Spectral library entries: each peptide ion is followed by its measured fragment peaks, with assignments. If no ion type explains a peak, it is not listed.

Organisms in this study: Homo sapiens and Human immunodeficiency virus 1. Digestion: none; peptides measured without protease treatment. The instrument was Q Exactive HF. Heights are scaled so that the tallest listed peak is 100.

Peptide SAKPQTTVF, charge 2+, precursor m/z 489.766
70.07	8	imm(P)
72.08	87	imm(V)
74.06	9	imm(T)
84.04	5	imm(Q-NH3)
84.08	12	imm(K-NH3)
101.07	8	imm(Q)
120.08	69	imm(F)
131.08	18	a2
159.08	15	b2
166.09	100	y1
173.13	5	TV-CO internal
200.14	2	AK internal
201.12	4	TV internal
226.12	10	PQ internal
265.15	19	y2
309.16	7	PQT-H2O internal
327.17	8	PQT internal
428.21	6	PQTT internal
495.26	2	b5-NH3
512.28	10	b5
527.28	5	PQTTV internal
613.33	7	b6
696.37	46	b7-H2O
714.38	15	b7
785.45	2	a8
795.44	5	b8-H2O
813.45	5	b8
Reliability: 99%

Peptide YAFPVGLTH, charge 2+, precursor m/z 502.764
70.06	14	imm(P)
72.08	20	imm(V)
86.10	67	imm(L/I)
110.07	7	imm(H)
120.08	100	imm(F)
136.08	36	imm(Y)
156.08	18	y1
169.13	9	PV-CO internal
197.13	7	PV internal
207.11	59	a2
217.13	6	FP-CO internal
235.11	70	b2
239.11	4	y2-H2O
245.13	5	FP internal
254.15	6	PVG internal
257.12	23	y2
367.23	6	PVGL internal
370.21	4	y3
382.18	3	b3
427.23	25	y4
468.28	10	PVGLT internal
526.30	17	y5
605.34	6	y6-H2O
623.35	90	y6
770.42	24	y7
Reliability: 99%

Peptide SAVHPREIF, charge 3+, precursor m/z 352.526
86.10	17	imm(L/I)
110.07	46	imm(H)
120.08	37	imm(F)
131.08	43	a2
143.12	10	AV-CO internal
159.08	12	b2
166.09	19	y1
171.11	4	AV internal
209.14	9	VH-CO internal
237.13	31	VH internal
254.16	3	PR internal
308.17	12	AVH internal
383.20	6	PRE internal
395.20	4	b4
496.29	7	PREI internal
520.26	6	HPRE internal
564.31	2	y4
661.37	100	y5
749.40	4	a7
759.39	2	b7-H2O
777.40	12	b7
780.41	3	y6-H2O
798.43	44	y6
897.49	4	y7
968.53	8	y8
Reliability: 99%

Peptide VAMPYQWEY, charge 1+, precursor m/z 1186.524
261.12	5	PY internal
315.15	3	QW internal
389.18	45	PYQ internal
444.19	2	QWE internal
520.22	5	MPYQ internal
575.26	13	PYQW internal
607.25	7	y4-H2O
625.26	10	y4
673.30	4	b6-NH3
690.33	29	b6
704.30	32	PYQWE internal
848.41	4	a7
859.38	3	b7-NH3
867.37	3	y6-H2O
868.35	8	y6-NH3
876.41	36	b7
885.38	100	y6
1005.45	24	b8
1016.42	37	y7
1168.51	3	p-H2O
Reliability: 99%